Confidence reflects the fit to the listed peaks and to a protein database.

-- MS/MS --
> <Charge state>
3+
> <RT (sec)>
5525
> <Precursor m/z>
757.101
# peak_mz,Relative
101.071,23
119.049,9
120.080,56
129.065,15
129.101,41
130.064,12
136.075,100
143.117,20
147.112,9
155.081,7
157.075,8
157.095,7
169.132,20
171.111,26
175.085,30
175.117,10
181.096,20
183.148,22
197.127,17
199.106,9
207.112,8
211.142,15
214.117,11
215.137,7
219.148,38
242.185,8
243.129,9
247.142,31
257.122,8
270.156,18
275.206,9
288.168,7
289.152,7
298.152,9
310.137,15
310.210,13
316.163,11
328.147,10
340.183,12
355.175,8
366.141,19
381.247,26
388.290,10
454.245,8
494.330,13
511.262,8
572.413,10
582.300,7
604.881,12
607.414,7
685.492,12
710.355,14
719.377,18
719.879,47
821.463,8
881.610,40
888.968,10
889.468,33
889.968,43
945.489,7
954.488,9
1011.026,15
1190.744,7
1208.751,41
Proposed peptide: VAYW[Oxidation]LGVGAQPTEPVLAILKK
Probability: 35%
Other candidates: none
Neutral mass: 2268.281 Da
Peak assignments: 101.071 [imm. Q], 129.101 [y_1-H2O], 136.075 [imm. Y], 143.117 [a_2], 147.112 [y_1], 171.111 [b_2], 214.117 [int. GVG], 257.122 [int. GAQ], 275.206 [y_2], 310.137 [int. PTE-H2O], 310.210 [int. PVL], 316.163 [b_3-H2O], 328.147 [int. PTE], 381.247 [int. PVLA], 388.290 [y_3], 494.330 [int. PVLAI], 572.413 [y_5], 604.881 [y_11(2+)], 607.414 [int. PVLAIL], 685.492 [y_6], 881.610 [y_8], 1190.744 [y_11-H2O], 1208.751 [y_11]

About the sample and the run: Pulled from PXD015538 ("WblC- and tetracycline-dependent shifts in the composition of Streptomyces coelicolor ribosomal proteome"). Sampled organism(s): Streptomyces coelicolor A3(2). Sample conditions: strain: A3(2); material: 70S ribosome fraction; genotype: wild type; treatment: untreated. Digestion protease: trypsin. Measured on Q Exactive (HCD).